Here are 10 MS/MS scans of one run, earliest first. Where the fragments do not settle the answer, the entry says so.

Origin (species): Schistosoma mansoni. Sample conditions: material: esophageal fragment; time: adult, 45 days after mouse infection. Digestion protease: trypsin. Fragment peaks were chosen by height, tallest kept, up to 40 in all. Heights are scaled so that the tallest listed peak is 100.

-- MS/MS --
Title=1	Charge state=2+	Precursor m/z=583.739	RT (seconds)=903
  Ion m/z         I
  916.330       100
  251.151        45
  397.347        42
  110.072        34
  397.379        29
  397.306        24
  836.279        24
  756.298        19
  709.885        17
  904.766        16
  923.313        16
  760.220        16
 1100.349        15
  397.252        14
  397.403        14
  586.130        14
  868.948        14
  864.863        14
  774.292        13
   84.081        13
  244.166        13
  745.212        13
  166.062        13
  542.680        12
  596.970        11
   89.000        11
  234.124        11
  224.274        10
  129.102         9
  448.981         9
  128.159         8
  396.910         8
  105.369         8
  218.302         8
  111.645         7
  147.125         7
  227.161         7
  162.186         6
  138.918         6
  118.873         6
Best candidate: LHC[+57.0215]C[+57.0215]GADSPK with a sodium ion in place of a proton (+21.982 Da) (unlocalised)
Conf.: about even
Peaks accounted for: 84.081: K-NH3 immonium | 110.072: H immonium | 129.102: y1-H2O | 244.166: y2 | 251.151: b2 | 756.298: y7 | 836.279: b7 | 916.330: y8 | 923.313: b8

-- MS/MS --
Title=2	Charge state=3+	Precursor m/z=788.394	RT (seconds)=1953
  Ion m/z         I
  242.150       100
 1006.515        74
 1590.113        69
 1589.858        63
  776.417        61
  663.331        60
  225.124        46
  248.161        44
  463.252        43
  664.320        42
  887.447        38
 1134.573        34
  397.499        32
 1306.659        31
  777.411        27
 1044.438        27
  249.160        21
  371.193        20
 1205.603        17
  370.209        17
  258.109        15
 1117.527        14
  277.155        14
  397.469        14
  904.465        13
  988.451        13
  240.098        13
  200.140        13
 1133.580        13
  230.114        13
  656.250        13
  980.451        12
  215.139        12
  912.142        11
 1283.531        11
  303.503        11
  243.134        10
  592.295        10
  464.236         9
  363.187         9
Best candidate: IQQVDTDKETAQTQ[+0.9840]LAETNTK
Conf.: about even
Other candidates: IQQVDTDKETAQTQLAETN[+0.9840]TK (less likely); IQQVDTDKETAQ[+0.9840]TQLAETNTK (less likely)
Too few site-determining ions to place the modification firmly.
Peaks accounted for for the leading candidate: 215.139: internal Q[+0.9840]L-CO | 225.124: b2-NH3 | 230.114: internal QT | 242.150: b2 | 243.134: internal Q[+0.9840]L | 248.161: y2 | 370.209: b3 | 463.252: y4 | 592.295: y5 | 663.331: y6 | 776.417: y7 | 887.447: y8-H2O | 1006.515: y9 | 1134.573: y10 | 1205.603: y11 | 1306.659: y12

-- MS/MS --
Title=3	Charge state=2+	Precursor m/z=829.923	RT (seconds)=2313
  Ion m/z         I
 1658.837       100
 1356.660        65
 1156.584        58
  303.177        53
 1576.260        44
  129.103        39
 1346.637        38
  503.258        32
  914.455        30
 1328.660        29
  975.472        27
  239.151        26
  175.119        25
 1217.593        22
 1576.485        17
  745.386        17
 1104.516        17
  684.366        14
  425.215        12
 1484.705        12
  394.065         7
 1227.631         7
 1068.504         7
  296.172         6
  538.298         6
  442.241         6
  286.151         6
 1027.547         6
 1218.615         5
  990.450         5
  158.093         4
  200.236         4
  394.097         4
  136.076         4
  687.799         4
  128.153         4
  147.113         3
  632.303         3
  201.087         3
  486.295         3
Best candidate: [+57.0215]-VRELETELEAEQR
Conf.: more likely than not
Peaks accounted for: 129.103: a1 | 158.093: y1-NH3 | 175.119: y1 | 201.087: internal EA | 286.151: y2-NH3 | 296.172: b2-NH3 | 303.177: y2 | 425.215: b3-NH3 | 442.241: b3 | 503.258: y4 | 538.298: b4-NH3 | 632.303: y5 | 684.366: b5 | 745.386: y6 | 914.455: b7 | 975.472: y8 | 1027.547: b8 | 1104.516: y9 | 1156.584: b9 | 1217.593: y10 | 1227.631: b10 | 1328.660: a11 | 1346.637: y11 | 1356.660: b11 | 1484.705: b12 | 1658.837: p

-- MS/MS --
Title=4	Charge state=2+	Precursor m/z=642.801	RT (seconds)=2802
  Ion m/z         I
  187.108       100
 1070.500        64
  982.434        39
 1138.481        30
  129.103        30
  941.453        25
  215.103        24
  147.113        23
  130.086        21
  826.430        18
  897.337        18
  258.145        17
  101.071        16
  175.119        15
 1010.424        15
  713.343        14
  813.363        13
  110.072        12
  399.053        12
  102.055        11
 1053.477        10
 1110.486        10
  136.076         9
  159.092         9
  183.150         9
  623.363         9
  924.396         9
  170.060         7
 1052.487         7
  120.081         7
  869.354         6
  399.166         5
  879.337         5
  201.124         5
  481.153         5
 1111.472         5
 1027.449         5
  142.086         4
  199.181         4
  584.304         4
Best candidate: DVEDLESSLQK + a sodium ion in place of a proton (+21.982 Da) (site open)
Conf.: highly likely
Peaks accounted for: 101.071: Q immonium | 102.055: E immonium | 129.103: y1-H2O | 130.086: y1-NH3 | 147.113: y1 | 187.108: a2 | 201.124: internal SL | 215.103: b2 | 258.145: y2-NH3 | 713.343: y6 | 826.430: y7 | 869.354: a8 | 879.337: b8-H2O | 897.337: b8 | 941.453: y8 | 982.434: a9 | 1010.424: b9 | 1052.487: y9-H2O | 1053.477: y9-NH3 | 1070.500: y9 | 1110.486: a10 | 1138.481: b10

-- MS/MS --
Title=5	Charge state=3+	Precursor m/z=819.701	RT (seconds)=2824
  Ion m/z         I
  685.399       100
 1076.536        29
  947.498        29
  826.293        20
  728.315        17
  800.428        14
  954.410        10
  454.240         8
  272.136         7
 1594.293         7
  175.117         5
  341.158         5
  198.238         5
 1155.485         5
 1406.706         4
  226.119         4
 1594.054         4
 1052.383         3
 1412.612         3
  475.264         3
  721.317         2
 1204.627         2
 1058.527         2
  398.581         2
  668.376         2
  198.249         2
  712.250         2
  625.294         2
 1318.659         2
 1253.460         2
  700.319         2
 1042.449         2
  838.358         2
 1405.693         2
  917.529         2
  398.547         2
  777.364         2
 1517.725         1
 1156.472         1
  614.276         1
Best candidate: RDS[+79.9663]IC[+57.0215]NPESNKEFDPLSNVR
Conf.: almost certain
Peaks accounted for: 175.117: y1 | 272.136: b2 | 341.158: b3-H3PO4 | 454.240: b4-H3PO4 | 475.264: y4 | 614.276: b5-H3PO4 | 668.376: y6-NH3 | 685.399: y6 | 712.250: b5 | 728.315: b6-H3PO4 | 800.428: y7 | 826.293: b6 | 947.498: y8 | 954.410: b8-H3PO4 | 1052.383: b8 | 1058.527: y9-H2O | 1076.536: y9 | 1155.485: b10-H3PO4 | 1204.627: y10 | 1253.460: b10 | 1318.659: y11 | 1405.693: y12 | 1412.612: b12-H3PO4 | 1517.725: y13-NH3

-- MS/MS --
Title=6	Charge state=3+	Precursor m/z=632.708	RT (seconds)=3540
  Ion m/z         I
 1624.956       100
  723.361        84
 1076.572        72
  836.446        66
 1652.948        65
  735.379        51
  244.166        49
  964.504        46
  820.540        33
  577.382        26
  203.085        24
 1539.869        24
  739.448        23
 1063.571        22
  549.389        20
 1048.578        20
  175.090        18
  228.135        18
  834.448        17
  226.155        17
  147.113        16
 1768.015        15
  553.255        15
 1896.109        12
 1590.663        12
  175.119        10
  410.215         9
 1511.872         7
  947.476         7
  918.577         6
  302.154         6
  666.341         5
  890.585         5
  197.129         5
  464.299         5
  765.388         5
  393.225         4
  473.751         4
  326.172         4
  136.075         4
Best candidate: VN[-17.0265]GRPLDVLEPRPLLPK
Conf.: less likely
Peaks accounted for: 147.113: y1 | 226.155: y2-H2O | 244.166: y2 | 326.172: internal PLD | 410.215: b4 | 464.299: internal PRPL | 577.382: internal PRPLL | 735.379: b7 | 820.540: y7 | 834.448: b8 | 1048.578: a10 | 1076.572: b10 | 1511.872: a14 | 1539.869: b14 | 1624.956: a15 | 1652.948: b15 | 1896.109: p

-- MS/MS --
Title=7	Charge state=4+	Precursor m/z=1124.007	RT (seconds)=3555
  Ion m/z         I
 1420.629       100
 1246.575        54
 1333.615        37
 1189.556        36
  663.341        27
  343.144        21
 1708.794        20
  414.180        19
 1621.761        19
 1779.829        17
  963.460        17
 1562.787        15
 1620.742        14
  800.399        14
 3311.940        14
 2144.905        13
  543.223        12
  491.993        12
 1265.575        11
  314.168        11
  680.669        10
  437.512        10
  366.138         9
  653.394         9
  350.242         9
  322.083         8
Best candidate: QVTTC[+57.0215]VESWEHENTDELPMNAELASSISSGPEYHNSSLSR with an M+1 precursor
Conf.: about even
Peaks accounted for: 314.168: internal AEL | 343.144: internal PMN | 414.180: internal PMNA | 543.223: internal PMNAE | 663.341: y6 | 800.399: y7 | 963.460: y8 | 1189.556: y10 | 1246.575: y11 | 1265.575: y24-NH3++ | 1333.615: y12 | 1420.629: y13 | 1620.742: y15

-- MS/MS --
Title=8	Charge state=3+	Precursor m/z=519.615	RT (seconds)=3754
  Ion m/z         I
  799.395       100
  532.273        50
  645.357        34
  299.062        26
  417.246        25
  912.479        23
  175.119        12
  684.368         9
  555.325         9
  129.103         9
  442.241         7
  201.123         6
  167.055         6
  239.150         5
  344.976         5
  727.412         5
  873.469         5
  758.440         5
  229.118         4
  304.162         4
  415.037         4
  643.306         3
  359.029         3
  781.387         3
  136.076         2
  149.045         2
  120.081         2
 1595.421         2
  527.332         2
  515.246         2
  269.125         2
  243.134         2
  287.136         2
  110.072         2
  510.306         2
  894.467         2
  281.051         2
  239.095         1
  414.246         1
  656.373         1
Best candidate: [+57.0215]-VRELEDLLDLER
Conf.: more likely than not
Other candidates: VRE[+57.0215]LEDLLDLER (less likely)
Too few site-determining ions to place the modification firmly.
Peaks accounted for for the leading candidate: 129.103: a1 | 175.119: y1 | 201.123: internal DL-CO | 229.118: internal DL | 243.134: internal EL | 287.136: y2-NH3 | 304.162: y2 | 414.246: a3 | 417.246: y3 | 442.241: b3 | 515.246: y4-NH3 | 527.332: a4 | 532.273: y4 | 555.325: b4 | 645.357: y5 | 656.373: a5 | 684.368: b5 | 758.440: y6 | 781.387: b6-H2O | 799.395: b6 | 873.469: y7 | 894.467: b7-H2O | 912.479: b7

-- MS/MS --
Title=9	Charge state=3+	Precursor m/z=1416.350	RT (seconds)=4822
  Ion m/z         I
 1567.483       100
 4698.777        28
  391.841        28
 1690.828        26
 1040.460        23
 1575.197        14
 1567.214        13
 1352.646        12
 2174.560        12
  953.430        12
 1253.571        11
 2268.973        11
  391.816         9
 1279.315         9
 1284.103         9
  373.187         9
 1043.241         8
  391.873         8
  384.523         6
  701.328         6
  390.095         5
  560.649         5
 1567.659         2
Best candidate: C[+57.0215]LVEQIDKIDETYQLNSMFDLPLQVNVSSEQQGYNK with an M+1 precursor
Conf.: about even
Other candidates: C[+57.0215]LVEQIDKIDETYQLN[+0.9840]SMFDLPLQVNVSSEQQGYNK (less likely)
Deamidation and a 13C precursor both add about 1 Da.
Peaks accounted for for the leading candidate: 373.187: b3 | 953.430: y8 | 1040.460: y9 | 1253.571: y11 | 1352.646: y12 | 1690.828: y15

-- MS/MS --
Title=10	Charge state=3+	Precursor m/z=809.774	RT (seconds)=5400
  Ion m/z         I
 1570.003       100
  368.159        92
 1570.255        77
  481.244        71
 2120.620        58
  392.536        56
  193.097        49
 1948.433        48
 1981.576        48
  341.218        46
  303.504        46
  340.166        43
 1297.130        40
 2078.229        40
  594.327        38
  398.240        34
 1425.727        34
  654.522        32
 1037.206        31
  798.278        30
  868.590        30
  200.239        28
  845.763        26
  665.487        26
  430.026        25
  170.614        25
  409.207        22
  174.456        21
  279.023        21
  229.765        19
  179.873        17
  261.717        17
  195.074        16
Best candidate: [+57.0215]-YFILPESLPLDTLLIDEGPPK
Conf.: about even
Peaks accounted for: 193.097: a1 | 340.166: a2 | 341.218: y3 | 368.159: b2 | 398.240: y4 | 481.244: b3 | 594.327: b4